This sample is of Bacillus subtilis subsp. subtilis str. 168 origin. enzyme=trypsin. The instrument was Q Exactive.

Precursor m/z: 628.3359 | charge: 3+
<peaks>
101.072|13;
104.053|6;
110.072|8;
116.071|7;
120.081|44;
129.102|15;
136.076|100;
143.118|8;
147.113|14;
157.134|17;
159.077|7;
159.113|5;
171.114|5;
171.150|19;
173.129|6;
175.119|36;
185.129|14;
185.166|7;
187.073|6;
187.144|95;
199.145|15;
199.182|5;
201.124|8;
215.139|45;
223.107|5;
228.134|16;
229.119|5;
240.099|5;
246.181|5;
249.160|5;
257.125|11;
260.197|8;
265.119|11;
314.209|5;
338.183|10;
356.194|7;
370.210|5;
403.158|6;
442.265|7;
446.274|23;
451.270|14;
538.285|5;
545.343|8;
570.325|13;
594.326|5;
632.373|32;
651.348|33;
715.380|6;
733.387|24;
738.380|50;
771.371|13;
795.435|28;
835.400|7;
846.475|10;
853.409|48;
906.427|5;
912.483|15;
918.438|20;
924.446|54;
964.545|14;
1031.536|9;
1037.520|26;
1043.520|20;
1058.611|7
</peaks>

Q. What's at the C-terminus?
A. The residue is arginine (R).

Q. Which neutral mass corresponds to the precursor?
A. Applying (m/z − 1.00728) × 3 yields 1881.986 Da.

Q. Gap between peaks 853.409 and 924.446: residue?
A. Spacing 71.037 -> alanine (A), residue mass 71.037.

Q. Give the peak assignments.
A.
mz,ion
175.119,y1 +R
338.183,y2 +Y
451.270,y3 +L
594.326,y4 +E[+14.0157]
651.348,y5 +G
738.380,y6 +S
853.409,y7 +D
924.446,y8 +A
1037.520,y9 +L
215.139,b2 +TL
314.209,b3 +V
442.265,b4 +Q
570.325,b5 +Q
733.387,b6 +Y
846.475,b7 +L
835.400,y7-H2O
906.427,y8-H2O
715.380,b6-H2O
187.144,a2
157.134,internal LA-CO
159.077,internal AD-CO
185.129,internal LA
187.073,internal AD
228.134,internal VQ
257.125,internal QQ
356.194,internal VQQ
101.072,imm. Q
136.076,imm. Y

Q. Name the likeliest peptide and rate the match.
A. TLVQQYLLADSGE[+14.0157]LYR
Assignment confidence: 0.90

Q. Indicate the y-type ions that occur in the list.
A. y1, y2, y3, y4, y5, y6, y7, y8 and y9.